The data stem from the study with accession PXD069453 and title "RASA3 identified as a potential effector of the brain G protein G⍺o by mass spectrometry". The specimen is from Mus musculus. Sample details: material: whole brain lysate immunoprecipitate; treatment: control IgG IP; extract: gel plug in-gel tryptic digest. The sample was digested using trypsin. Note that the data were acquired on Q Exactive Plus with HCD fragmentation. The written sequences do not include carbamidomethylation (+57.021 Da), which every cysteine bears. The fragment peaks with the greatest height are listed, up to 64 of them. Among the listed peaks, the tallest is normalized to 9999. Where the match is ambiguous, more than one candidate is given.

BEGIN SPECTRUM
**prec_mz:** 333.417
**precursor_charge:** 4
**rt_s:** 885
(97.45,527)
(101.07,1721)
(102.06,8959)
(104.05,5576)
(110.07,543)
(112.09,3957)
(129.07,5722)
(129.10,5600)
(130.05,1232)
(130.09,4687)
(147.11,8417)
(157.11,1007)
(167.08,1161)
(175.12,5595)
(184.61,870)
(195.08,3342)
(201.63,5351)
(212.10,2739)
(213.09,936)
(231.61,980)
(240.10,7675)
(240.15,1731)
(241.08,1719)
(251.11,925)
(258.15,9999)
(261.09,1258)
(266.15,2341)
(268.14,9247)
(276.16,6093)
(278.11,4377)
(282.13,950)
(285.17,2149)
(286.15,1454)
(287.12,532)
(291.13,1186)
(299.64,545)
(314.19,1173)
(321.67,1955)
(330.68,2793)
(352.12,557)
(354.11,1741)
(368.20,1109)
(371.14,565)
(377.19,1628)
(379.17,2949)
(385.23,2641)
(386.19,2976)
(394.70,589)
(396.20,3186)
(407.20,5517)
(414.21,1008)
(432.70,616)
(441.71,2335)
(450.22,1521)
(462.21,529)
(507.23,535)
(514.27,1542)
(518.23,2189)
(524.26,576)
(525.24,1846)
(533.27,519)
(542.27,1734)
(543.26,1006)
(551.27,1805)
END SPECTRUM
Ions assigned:
* 175.12 = y1
* 201.63 = y3++
* 266.15 = y4++
* 330.68 = y5++
* 394.70 = y6++
* 286.15 = b2
* 414.21 = b3
* 157.11 = y1-H2O
* 314.19 = y2-NH3
* 385.23 = y3-NH3
* 514.27 = y4-NH3
* 321.67 = y5-H2O++
* 450.22 = y7-H2O++
* 268.14 = b2-H2O
* 396.20 = b3-H2O
* 525.24 = b4-H2O
* 102.06 = a1
* 542.27 = internal RQEQ
* 101.07 = Q immonium
* 112.09 = R-NH3 immonium
Candidates: {"ERQEQEEARR": "99%"}
PTMs: none | Elemental formula: C51H87N21O21 | Theoretical neutral mass: 1329.6385 Da | Intensity explained: 35% | Backbone bonds with an ion: 7 of 9 | Protein's organism: Mus musculus | Observed mass: 1329.639 Da | Order taken from the database: E1-R2, A8-R9